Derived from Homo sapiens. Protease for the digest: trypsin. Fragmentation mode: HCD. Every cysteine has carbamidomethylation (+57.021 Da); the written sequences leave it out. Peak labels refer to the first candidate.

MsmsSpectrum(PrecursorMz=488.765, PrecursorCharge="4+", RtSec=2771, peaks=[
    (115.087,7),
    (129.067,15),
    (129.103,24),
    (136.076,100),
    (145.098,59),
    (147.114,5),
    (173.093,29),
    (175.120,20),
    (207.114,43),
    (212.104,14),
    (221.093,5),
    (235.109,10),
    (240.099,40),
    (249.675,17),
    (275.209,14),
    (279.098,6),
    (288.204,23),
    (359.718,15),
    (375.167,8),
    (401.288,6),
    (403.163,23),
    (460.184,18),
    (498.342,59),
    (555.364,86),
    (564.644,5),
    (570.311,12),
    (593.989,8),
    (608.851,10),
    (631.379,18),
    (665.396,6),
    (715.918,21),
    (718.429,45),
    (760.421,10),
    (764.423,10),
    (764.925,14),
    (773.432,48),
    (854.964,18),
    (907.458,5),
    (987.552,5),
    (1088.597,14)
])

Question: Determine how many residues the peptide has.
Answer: A total of 17 residues.

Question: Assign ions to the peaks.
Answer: 147.114 [y1] | 275.209 [y2] | 631.379 [y5] | 760.421 [y6] | 987.552 [y8] | 1088.597 [y9] | 608.851 [y10^2+] | 665.396 [y11^2+] | 715.918 [y12^2+] | 773.432 [y13^2+] | 854.964 [y14^2+] | 570.311 [y14^3+] | 593.989 [y15^3+] | 173.093 [b2] | 129.103 [y1-H2O] | 764.423 [y13-H2O^2+] | 764.925 [y13-NH3^2+] | 145.098 [a2] | 207.114 [internal-AY-CO] | 235.109 [internal-AY] | 279.098 [internal-YN[+0.9840]] | 136.076 [immonium Y]

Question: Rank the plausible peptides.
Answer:
* TAAYN[+0.9840]TLKTNLENLEKK: 0.99

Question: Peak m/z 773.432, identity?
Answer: m/z 773.432 is identified as y13^2+, representing the last 13 residues (NTLKTNLENLEKK), charge 2+.

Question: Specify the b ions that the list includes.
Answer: b2.

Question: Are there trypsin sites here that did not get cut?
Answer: Cleavage did not occur after K8 and K16; the total is 2.

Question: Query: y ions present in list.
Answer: y1, y2, y5, y6, y8, y9, y10, y11, y12, y13, y14 and y15.